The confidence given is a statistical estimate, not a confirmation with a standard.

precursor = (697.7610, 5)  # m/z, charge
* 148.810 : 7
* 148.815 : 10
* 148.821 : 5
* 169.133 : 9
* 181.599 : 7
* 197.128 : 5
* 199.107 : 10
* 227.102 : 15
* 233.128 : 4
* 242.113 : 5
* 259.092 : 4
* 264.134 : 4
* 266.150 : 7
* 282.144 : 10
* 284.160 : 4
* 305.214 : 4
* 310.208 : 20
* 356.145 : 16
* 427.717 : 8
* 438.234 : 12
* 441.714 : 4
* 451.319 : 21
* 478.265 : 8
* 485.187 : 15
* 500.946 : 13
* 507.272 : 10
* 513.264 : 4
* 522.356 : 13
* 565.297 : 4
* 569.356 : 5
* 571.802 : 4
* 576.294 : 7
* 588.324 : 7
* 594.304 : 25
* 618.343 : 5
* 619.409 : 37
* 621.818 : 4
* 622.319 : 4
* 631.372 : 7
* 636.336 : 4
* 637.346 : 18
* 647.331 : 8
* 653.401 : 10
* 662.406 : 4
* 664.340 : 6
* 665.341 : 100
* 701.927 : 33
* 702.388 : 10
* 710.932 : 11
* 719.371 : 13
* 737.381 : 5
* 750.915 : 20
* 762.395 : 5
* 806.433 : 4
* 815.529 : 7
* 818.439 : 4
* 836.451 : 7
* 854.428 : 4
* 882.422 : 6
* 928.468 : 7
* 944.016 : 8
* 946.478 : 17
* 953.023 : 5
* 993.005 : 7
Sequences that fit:
- [+304.2071]-SDSAPPSPVSATVPEEEPPAPRS[+79.9663]PVPAK[+304.2071]: 90%
Modifications: a TMTpro tag on the N-terminus, phosphorylation on S23 and a TMTpro tag on K28; Theoretical neutral mass: 3483.7784 Da; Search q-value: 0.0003; Source protein: Junctophilin-2 (Jph2, Q9ET78); Residues: 591-618; Observed mass: 3483.769 Da
What each peak is: 169.13 is internal-PV-CO | 197.13 is internal-PV | 199.11 is internal-PE-CO | 227.10 is internal-PE | 259.09 is internal-EE | 264.13 is internal-PPS-H2O | 266.15 is internal-APP | 282.14 is internal-PPS | 284.16 is internal-SPV | 305.21 is whole tag | 310.21 is y3++ | 356.15 is internal-PEE | 451.32 is y1 | 478.27 is internal-PPSPV | 485.19 is internal-PEEE | 500.95 is y11+++ | 507.27 is b2 | 522.36 is y2 | 565.30 is internal-PPSPVS | 569.36 is y8-H3PO4++ | 576.29 is b3-H2O | 594.30 is b3 | 618.34 is y8++ | 619.41 is y3 | 637.35 is a4 | 647.33 is b4-H2O | 653.40 is y10-H3PO4++ | 665.34 is b4 | 701.93 is y11-H3PO4++ | 702.39 is y10++ | 750.92 is y11++ | 762.40 is b5 | 806.43 is y12-H2O++ | 815.53 is y5 | 928.47 is b7-H2O | 944.02 is y15-H3PO4++ | 946.48 is b7 | 993.01 is y15++

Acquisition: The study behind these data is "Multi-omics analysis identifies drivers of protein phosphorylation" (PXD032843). Organism: Mus musculus. Conditions of this sample: strain: Collaborative Cross strains (mixed in multiplex); material: heart; treatment: fasted 6 hours; extract: Fe-NTA phosphopeptide enrichment; multiplexed samples: male and female mice of 58 Collaborative Cross strains plus pooled reference. Peptides were produced with trypsin as the protease. Fragmentation: HCD.